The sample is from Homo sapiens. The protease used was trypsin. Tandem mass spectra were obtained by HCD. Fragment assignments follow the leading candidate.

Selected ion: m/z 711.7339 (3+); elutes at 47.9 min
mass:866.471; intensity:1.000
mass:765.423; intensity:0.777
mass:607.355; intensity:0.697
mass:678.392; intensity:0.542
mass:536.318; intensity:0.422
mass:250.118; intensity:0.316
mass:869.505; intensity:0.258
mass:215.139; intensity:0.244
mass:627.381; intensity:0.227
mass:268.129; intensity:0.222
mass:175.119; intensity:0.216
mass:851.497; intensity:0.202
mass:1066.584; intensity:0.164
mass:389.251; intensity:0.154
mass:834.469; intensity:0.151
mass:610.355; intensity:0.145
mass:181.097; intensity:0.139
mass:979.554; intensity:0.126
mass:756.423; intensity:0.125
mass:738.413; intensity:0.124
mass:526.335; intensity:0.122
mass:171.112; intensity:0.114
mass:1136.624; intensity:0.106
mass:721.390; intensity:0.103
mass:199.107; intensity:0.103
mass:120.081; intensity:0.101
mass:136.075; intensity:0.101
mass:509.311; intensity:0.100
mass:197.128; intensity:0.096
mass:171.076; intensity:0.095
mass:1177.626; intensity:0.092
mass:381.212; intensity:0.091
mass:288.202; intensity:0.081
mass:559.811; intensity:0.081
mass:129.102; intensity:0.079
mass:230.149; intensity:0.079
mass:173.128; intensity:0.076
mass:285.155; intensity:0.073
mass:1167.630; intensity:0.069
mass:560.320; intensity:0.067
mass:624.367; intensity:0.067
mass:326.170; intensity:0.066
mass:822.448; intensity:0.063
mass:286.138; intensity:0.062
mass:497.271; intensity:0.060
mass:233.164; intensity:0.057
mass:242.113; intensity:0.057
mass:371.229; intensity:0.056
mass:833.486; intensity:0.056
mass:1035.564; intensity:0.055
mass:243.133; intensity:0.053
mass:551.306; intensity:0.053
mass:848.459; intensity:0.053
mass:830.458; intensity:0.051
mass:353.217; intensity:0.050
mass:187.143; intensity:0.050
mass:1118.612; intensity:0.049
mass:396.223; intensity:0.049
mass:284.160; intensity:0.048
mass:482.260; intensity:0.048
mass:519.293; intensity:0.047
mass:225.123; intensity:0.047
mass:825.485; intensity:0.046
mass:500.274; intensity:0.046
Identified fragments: 175.119: y1; 288.202: y2; 389.251: y3; 536.318: y4; 607.355: y5; 678.392: y6; 765.423: y7; 866.471: y8; 979.554: y9; 1066.584: y10; 1167.630: y11; 243.133: b2; 756.423: b7; 869.505: b8; 519.293: y4-17; 848.459: y8-18; 225.123: b2-18; 326.170: b3-18; 624.367: b6-18; 738.413: b7-18; 851.497: b8-18; 1136.624: b11-18; 215.139: a2; 171.112: int(GL); 181.097: int(PT-18); 199.107: int(PT); 230.149: int(TK); 268.129: int(PTS-18); 285.155: int(GLN); 286.138: int(PTS); 500.274: int(PTSIT); 120.081: F immonium
Interpretation: EITKGLNLPTSITSAAFTLR
Posterior probability: 99%
Molecular formula: C95H161N25O30 | Bonds covered: 14 of 19